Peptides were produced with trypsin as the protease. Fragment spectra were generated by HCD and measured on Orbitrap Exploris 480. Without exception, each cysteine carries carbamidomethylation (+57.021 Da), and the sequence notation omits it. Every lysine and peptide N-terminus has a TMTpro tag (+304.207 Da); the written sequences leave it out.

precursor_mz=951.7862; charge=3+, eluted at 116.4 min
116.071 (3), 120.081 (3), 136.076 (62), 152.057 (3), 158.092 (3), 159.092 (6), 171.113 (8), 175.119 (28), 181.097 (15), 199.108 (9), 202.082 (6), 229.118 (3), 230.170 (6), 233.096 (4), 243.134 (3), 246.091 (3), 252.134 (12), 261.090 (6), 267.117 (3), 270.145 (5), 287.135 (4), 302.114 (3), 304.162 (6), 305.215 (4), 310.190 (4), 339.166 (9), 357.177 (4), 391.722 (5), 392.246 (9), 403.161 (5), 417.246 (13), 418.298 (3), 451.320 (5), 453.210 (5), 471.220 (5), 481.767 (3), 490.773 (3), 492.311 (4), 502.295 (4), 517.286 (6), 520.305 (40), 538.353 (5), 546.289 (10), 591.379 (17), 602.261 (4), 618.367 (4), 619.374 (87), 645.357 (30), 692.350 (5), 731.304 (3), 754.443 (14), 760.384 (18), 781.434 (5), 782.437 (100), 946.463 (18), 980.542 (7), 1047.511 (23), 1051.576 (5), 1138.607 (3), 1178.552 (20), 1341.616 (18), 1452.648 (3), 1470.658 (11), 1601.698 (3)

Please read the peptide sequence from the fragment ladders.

The precursor appears at m/z 951.7862 with charge 3+; its neutral mass is 2852.337 Da.

With water plus a proton (19.018) as the starting point, the y ladder from the C-terminus reads:
y1 175.119: +156.101 = R
y2 304.162: +129.043 = E
y3 417.246: +113.084 = L/I
y4 546.289: +129.043 = E
y5 645.357: +99.068 = V
y6 760.384: +115.027 = D
y7 946.463: +186.079 = W
y8 1047.511: +101.048 = T
y9 1178.552: +131.041 = M
y10 1341.616: +163.064 = Y
y11 1470.658: +129.042 = E
y12 1601.698: +131.040 = M
Spacing between the final y ion and MH+: 1251.65 = an unread stretch

Stepping through the b ions from the N-terminus, beginning from a proton (1.007):
b1 392.246: +391.239 = S with the terminal +304.21
b2 520.305: +128.059 = Q
b3 619.374: +99.069 = V
b4 782.437: +163.063 = Y
b6 980.542: +198.105 = a gap that may be P + T (this step gives no order)
b7 1051.576: +71.034 = A
b8 1138.607: +87.031 = S

From b 1138.607, y 1601.698 and the neutral mass: 114.05 = N

These singly charged ions give only part of the sequence: SQVY<198.105>ASNMEYMTWDVELER. I and L are not distinguished.

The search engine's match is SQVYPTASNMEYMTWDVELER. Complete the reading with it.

PT accounts for the 198.105 gap (calc. 198.100).
Total: 2852.332 Da calculated, 2852.337 Da from the precursor.

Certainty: 99%
Interpreted peaks:
175.119 → y1
304.162 → y2
417.246 → y3
546.289 → y4
645.357 → y5
760.384 → y6
946.463 → y7
1047.511 → y8
1178.552 → y9
1341.616 → y10
1470.658 → y11
1601.698 → y12
392.246 → b1
520.305 → b2
619.374 → b3
782.437 → b4
980.542 → b6
1051.576 → b7
1138.607 → b8
158.092 → y1-NH3
287.135 → y2-NH3
1452.648 → y11-H2O
502.295 → b2-H2O
492.311 → a2
591.379 → a3
754.443 → a4
171.113 → int PT-CO
181.097 → int PT-H2O
199.108 → int PT
202.082 → int SN
229.118 → int VE
233.096 → int MT
243.134 → int EL
246.091 → int NM
252.134 → int PTA-H2O
261.090 → int ME
270.145 → int PTA
302.114 → int WD
357.177 → int PTAS
403.161 → int TWD
471.220 → int PTASN
602.261 → int PTASNM
136.076 → immonium Y
159.092 → immonium W
305.215 → tag ion